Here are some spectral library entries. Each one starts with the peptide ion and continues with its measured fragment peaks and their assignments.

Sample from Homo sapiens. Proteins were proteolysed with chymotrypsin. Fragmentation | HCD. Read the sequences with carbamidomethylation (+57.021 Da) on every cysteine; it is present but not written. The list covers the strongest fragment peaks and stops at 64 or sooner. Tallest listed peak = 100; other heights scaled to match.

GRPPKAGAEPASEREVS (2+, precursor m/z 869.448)
169.416 2.1
172.109 2.0
178.312 5.7
197.104 28.8 = b2-NH3+
214.131 36.1 = b2+
217.358 8.7
217.367 5.1
217.421 2.2
217.483 5.4
217.493 3.1
323.209 4.1 = int(PPK)
490.264 15.0 = y4+
536.333 3.1 = b5+
607.369 2.2 = b6+
641.376 4.6
651.349 2.4
681.864 1.9
694.360 4.5 = b14-NH3++
702.873 18.3 = b14++
706.340 1.8 = y6+
711.880 2.3
714.363 1.7 = y14++
735.429 2.0 = b8+
737.341 1.9
744.883 2.3
753.397 5.8
753.889 4.5 = y15-H2O++
758.882 12.9 = b15-NH3++
762.889 38.6 = y15++
767.395 23.5 = b15++
794.418 3.4
802.932 17.5
805.405 5.5
808.416 10.9 = b16-NH3++
816.929 39.7 = b16++
825.935 19.3
836.477 3.6 = a9+
838.450 15.6
839.436 3.1
845.439 1.7
847.449 3.1 = b9-NH3+
848.439 5.8
851.441 3.3
851.935 5.3
852.428 7.6
852.496 3.8
854.445 5.2
857.404 2.0 = y8-NH3+
860.446 57.5 = prec-H2O++
860.941 100.0 = prec-NH3++
864.472 37.4 = b9+
874.429 37.8 = y8+
1000.565 2.9
1003.473 2.3 = y9+
1032.562 2.8 = b11+
1074.510 1.7 = y10+
1119.594 1.7 = b12+
1131.532 6.1 = y11+
1202.569 6.9 = y12+
1248.637 15.0 = b13+
1427.717 3.0 = y14+
1506.760 2.0 = y15-H2O+
1507.751 2.5 = y15-NH3+
1524.769 61.8 = y15+
Confidence in the match: 0.99

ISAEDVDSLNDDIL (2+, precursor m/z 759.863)
129.102 17.6
132.102 34.6 = y1+
136.076 17.5
166.087 25.6
169.097 16.3
173.129 11.1 = a2+
178.313 41.1
182.081 14.0
183.113 15.9 = b2-H2O+
201.124 45.0 = b2+
226.155 11.5
228.135 13.0 = int(LN)
229.119 20.2 = int(DI)
229.155 12.1
230.078 38.5 = int(ND)
232.076 11.9
233.165 12.3
245.187 31.7 = y2+
254.150 22.5 = b3-H2O+
268.166 26.4
298.140 17.3 = int(DSL-H2O)
316.151 11.0 = int(DSL)
345.105 69.2 = int(NDD)
381.251 13.0
383.193 13.0 = b4-H2O+
401.204 16.5 = b4+
403.147 27.3 = int(SAED)
430.195 25.1 = int(DSLN)
441.163 14.5
458.190 35.2 = int(LNDD)
474.221 12.1
484.205 26.5
497.281 12.5
498.221 22.6 = b5-H2O+
498.273 14.0
502.216 42.1
512.346 36.9
516.232 34.7 = b5+
516.283 15.5
528.195 12.8
530.211 11.0
545.222 33.7
587.305 15.5 = a6+
597.289 24.2 = b6-H2O+
611.356 16.6
615.300 43.4 = b6+
617.243 19.2
629.367 11.9
643.223 20.9
660.249 37.7
664.368 12.8
712.317 11.4 = b7-H2O+
730.327 53.3 = b7+
773.332 11.2
781.338 18.3
799.348 48.2 = b8-H2O+
817.359 43.0 = b8+
912.432 27.5 = b9-H2O+
930.443 29.3 = b9+
1044.488 14.3 = b10+
1159.513 17.4 = b11+
1256.531 17.1 = b12-H2O+
1257.519 16.4 = b12-NH3+
1274.540 100.0 = b12+
Confidence in the match: 0.99

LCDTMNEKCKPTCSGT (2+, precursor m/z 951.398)
246.128 11.2 = a2+
248.071 7.2 = int(CS)
257.097 9.8
274.124 36.7 = b2+
276.066 12.0 = int(CD)
289.135 5.7 = int(KC)
298.142 7.6
341.130 6.4 = int(PTC-H2O)
359.104 6.8 = int(CDT-H2O)
359.141 8.3 = int(PTC)
377.115 13.5 = int(CDT)
389.151 26.3 = b3+
406.142 8.4 = y4-H2O+
417.231 6.5 = int(KCK)
424.153 19.1 = y4+
446.174 8.2 = int(PTCS)
472.189 11.9 = b4-H2O+
490.200 25.9 = b4+
503.195 5.9 = int(PTCSG)
508.156 5.5 = int(CDTM)
545.242 14.0
603.231 6.6 = b5-H2O+
604.243 12.7 = y6-H2O+
621.241 9.5 = b5+
622.254 100.0 = y6+
641.285 5.8 = y11++
660.318 6.0
706.807 6.9 = y12++
722.349 8.7
735.285 7.7 = b6+
750.350 28.5 = y7+
757.331 38.8 = y13++
805.843 5.9 = y14-H2O++
814.845 26.5 = y14++
819.846 11.4 = b13++
847.303 7.1 = b7-NH3+
863.362 10.7 = b14++
864.329 17.6 = b7+
885.856 5.5 = y15-H2O++
891.873 12.0 = b15++
894.861 35.9 = y15++
896.893 5.3
900.879 10.3
905.898 10.1
910.382 34.7 = y8+
920.402 23.0
933.888 9.5
942.398 40.9 = prec-H2O++
992.425 9.5 = b8+
1007.435 5.6
1018.451 5.3
1038.477 37.8 = y9+
1105.484 5.6
1149.504 6.9 = y10-H2O+
1152.456 17.9 = b9+
1167.520 18.0 = y10+
1263.538 6.8
1264.538 9.3 = y11-NH3+
1280.552 46.6 = b10+
1281.561 53.5 = y11+
1412.606 16.6 = y12+
1478.652 7.7 = b12+
1513.654 9.1 = y13+
1628.682 16.2 = y14+
Confidence in the match: 0.99